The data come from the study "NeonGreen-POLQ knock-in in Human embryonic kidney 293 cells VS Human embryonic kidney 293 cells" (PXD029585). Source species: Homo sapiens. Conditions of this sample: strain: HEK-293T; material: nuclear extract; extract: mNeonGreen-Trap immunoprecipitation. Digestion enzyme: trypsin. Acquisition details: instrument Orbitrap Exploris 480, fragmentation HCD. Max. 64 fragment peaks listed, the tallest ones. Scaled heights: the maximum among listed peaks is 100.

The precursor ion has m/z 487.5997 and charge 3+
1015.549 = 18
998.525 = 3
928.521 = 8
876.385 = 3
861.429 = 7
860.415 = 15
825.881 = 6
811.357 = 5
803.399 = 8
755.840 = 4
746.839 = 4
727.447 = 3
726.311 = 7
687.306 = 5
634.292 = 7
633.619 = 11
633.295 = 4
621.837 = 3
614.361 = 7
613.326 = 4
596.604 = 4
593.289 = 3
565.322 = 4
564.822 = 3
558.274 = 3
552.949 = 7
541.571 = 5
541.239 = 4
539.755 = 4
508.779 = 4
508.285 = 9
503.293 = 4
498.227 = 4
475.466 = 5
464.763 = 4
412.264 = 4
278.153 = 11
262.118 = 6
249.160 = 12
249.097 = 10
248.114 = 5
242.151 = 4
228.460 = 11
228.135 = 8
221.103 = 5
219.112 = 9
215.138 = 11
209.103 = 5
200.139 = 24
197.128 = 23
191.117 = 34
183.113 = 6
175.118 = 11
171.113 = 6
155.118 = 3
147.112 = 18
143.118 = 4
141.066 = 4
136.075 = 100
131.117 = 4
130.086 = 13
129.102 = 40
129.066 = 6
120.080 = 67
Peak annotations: 147.112: y1 +K; 412.264: y3 +HK; 614.361: y5 +TT; 727.447: y6 +L; 928.521: y8 +SN; 464.763: y8(2+); 1015.549: y9 +S; 508.285: y9(2+); 564.822: y10(2+) +L; 621.837: y11(2+) +N; 219.112: b2 +AF; 129.102: y1-H2O; 130.086: y1-NH3; 998.525: y9-NH3; 613.326: y11-NH3(2+); 191.117: a2; 120.080: imm. F; 565.322: y10(2+) isotope
Top hit: AFNLSSNLTTHKK (confident)
Modified residues: none; Elemental formula: C64H105N19O20; Monoisotopic mass: 1459.7783 Da; Precursor error: -0.7 ppm; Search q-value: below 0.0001; Protein match: Zinc finger protein 107 (ZNF107, Q9UII5); Position in protein: 756-768; Taxon: Homo sapiens; Order not fixed by the main ion series: A1-F2, S6-N7, H11-K12